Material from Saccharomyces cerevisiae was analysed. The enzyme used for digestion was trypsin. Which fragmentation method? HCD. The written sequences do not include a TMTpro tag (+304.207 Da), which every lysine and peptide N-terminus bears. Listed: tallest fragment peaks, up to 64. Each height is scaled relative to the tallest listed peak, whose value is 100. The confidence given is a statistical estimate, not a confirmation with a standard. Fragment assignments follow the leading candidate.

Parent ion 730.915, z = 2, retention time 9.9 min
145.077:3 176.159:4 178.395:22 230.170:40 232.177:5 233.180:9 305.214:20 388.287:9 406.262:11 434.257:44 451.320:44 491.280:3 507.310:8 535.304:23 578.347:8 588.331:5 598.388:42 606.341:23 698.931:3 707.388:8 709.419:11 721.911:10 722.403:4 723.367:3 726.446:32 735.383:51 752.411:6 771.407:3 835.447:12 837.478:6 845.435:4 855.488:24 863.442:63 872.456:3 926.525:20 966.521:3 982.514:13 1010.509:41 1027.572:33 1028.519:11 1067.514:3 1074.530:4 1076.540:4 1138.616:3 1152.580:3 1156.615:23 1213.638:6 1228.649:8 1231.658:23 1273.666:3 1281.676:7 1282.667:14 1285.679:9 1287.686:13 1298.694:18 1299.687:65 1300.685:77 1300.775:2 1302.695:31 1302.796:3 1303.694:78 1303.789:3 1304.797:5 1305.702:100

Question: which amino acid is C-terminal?
Lysine, written K.

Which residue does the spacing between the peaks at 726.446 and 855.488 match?
A difference of 129.042 is observed; it matches glutamate (E), residue mass 129.043.

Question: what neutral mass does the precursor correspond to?
Mass (neutral) 1459.815 Da, computed as (m/z − 1.00728) × 2.

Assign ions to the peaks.
y(1) 451.320
y(2) 598.388
y(3) 726.446
y(4) 855.488
y(5) 926.525
y(6) 1027.572
b(1) 434.257
b(2) 535.304
b(3) 606.341
b(4) 735.383
b(5) 863.442
b(6) 1010.509
y(3)-NH3 709.419
y(4)-H2O 837.478
b(3)-H2O 588.331
b(5)-H2O 845.435
a(1) 406.262
a(2) 507.310
a(3) 578.347
a(4) 707.388
a(5) 835.447
a(6) 982.514
parent-H2O^2+ 721.911
parent-NH3^2+ 722.403
intact tag 305.214

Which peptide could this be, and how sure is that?
ETAEQFK (confidence 0.99)

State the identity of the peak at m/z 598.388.
The peak at m/z 598.388 is y(2): the last 2 residues (FK), charge 1+.

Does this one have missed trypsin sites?
No.

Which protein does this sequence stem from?
Fatty acid synthase subunit alpha (FAS2, P19097), residues 1139 to 1145.

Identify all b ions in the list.
b1, b2, b3, b4, b5 and b6.